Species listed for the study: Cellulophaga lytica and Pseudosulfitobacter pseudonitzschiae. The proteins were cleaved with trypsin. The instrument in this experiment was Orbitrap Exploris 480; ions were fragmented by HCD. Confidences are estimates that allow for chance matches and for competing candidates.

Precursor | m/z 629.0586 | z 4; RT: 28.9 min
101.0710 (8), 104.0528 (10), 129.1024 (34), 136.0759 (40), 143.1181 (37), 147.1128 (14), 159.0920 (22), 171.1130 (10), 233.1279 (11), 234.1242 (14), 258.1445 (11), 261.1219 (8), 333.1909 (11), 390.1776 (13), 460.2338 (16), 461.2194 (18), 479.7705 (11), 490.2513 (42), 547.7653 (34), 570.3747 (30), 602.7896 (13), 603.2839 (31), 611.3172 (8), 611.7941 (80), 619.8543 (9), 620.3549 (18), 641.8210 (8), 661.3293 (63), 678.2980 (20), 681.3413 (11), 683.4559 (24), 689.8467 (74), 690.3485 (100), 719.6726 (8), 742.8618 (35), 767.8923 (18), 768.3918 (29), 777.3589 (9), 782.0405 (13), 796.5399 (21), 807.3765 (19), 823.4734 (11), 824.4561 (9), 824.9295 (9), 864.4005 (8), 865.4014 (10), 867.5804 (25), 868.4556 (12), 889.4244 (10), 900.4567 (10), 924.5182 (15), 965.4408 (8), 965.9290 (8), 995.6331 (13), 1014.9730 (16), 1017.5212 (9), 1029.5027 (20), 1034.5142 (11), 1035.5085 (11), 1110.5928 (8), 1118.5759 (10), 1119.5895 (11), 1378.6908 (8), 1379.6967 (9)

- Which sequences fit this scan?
  * GLWKVNSDEYVQDGEEGLYRR 99%

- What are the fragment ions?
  [(611.7941, "y10^2"), (661.3293, "y11^2"), (490.2513, "y8^2"), (136.0759, "imm. Y"), (143.1181, "a2"), (742.8618, "y12^2"), (547.7653, "y9^2"), (603.2839, "y10-NH3^2"), (159.0920, "imm. W"), (1029.5027, "b9"), (807.3765, "y13^2"), (1014.9730, "y17^2"), (602.7896, "y10-H2O^2"), (171.1130, "b2"), (900.4567, "b8"), (965.4408, "y16^2"), (719.6726, "y18^3"), (101.0710, "imm. Q")]
Looks chimeric with: SKMEAMVSLGVPYTKEDIANAEK, 4+, precursor 628.57. Ions: y1 147.1128, b6 678.2980, b7 777.3589, b8 864.4005, y8 889.4244, y9 1017.5212, y10 1118.5759, y12 1378.6908